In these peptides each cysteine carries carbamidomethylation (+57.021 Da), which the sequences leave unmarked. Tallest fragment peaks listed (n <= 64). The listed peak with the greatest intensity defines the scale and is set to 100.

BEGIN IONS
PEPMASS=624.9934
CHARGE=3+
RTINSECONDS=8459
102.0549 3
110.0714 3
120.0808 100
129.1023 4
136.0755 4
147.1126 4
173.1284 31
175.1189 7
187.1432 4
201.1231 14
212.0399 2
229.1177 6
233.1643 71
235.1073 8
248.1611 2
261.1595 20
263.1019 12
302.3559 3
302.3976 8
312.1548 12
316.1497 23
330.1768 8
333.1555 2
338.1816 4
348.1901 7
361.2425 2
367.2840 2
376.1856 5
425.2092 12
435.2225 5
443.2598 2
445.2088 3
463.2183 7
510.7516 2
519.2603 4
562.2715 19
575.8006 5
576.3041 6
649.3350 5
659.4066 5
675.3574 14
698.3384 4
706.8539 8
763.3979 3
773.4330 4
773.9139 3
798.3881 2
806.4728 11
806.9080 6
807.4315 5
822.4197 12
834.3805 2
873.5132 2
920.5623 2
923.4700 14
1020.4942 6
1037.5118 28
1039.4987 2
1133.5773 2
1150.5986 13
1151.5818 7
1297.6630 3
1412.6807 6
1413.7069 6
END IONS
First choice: FLSIDFLNTFLHSYR (firm, 99%)
Modified residues: none; Calculated mass: 1871.9570 Da; Precursor error: +0.7 ppm; Order taken from the database: F1-L2
Peaks accounted for: 110.0714 -> imm(H); 120.0808 -> imm(F); 136.0755 -> imm(Y); 173.1284 -> internal-LS-CO; 175.1189 -> y1; 201.1231 -> internal-LS; 229.1177 -> internal-ID; 233.1643 -> a2; 235.1073 -> internal-DF-CO; 261.1595 -> b2; 263.1019 -> internal-DF; 316.1497 -> internal-SID; 330.1768 -> b3-H2O; 338.1816 -> y2; 348.1901 -> b3; 376.1856 -> internal-IDF; 425.2092 -> y3; 443.2598 -> b4-H2O; 463.2183 -> internal-SIDF; 510.7516 -> y8-NH3++; 519.2603 -> y8++; 562.2715 -> y4; 575.8006 -> y9++; 576.3041 -> b5; 649.3350 -> y10++; 675.3574 -> y5; 698.3384 -> y11-NH3++; 706.8539 -> y11++; 763.3979 -> y12++; 798.3881 -> y13-NH3++; 806.9080 -> y13++; 822.4197 -> y6; 923.4700 -> y7; 1020.4942 -> y8-NH3; 1037.5118 -> y8; 1133.5773 -> y9-NH3; 1150.5986 -> y9; 1297.6630 -> y10; 1412.6807 -> y11; 1413.7069 -> y11 13C

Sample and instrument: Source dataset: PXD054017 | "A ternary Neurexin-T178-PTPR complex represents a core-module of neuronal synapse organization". The study covers Mus musculus and Rattus norvegicus. Sample details: material: brain membrane fraction; treatment: none (input membranes); method: Q Exactive HF-X, HCD top25. The protease used was trypsin. Note that fragmentation was by HCD.